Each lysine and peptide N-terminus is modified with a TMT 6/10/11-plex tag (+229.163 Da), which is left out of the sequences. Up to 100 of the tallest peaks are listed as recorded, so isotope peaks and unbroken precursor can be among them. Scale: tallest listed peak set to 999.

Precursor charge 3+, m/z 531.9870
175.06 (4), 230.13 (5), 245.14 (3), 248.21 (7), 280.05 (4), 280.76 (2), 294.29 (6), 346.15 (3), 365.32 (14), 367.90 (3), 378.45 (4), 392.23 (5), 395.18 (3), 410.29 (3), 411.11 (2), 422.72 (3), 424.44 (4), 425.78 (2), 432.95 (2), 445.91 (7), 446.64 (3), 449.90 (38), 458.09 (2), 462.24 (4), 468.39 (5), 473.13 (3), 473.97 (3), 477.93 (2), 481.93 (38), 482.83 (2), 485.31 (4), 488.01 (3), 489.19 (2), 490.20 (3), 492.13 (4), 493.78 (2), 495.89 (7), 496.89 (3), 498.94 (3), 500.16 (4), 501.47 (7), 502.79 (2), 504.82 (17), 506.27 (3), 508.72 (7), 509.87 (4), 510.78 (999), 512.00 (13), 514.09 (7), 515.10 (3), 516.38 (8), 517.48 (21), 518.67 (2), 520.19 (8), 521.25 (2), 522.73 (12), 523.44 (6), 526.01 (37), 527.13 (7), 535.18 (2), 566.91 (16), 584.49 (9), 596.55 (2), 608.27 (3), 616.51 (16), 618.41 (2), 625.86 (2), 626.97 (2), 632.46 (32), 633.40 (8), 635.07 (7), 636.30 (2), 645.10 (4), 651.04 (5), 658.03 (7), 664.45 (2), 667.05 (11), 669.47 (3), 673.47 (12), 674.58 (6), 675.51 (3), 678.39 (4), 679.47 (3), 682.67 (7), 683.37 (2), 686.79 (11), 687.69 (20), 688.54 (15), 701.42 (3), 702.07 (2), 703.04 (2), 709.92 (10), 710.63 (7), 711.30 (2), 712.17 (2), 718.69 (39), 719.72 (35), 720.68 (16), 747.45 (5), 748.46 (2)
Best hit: KM(+15.99)IDAVVTSR 0.90
Modifications: oxidation on M2
Chemical formula: C63[13C]8H126N16[15N]2O20S
Calculated mass: 1592.9326 Da
Share of listed intensity explained: 8%
Cleavages seen: 2 of 9
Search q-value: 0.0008
Species: Homo sapiens
Order taken from the database: K1-D4, V6-R10
Interpreted peaks:
b4(2+): 481.93
b5(2+): 517.48
precursor-18(3+): 526.01
y6: 632.46
y6 13C: 633.40

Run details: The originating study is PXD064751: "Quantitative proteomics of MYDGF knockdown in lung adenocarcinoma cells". Sample source (organism): Homo sapiens. The protein sample was treated with trypsin for digestion. Fragmentation by CID; spectra measured on Orbitrap Fusion Lumos. MS2 resolution: low (0.5 m/z tolerance).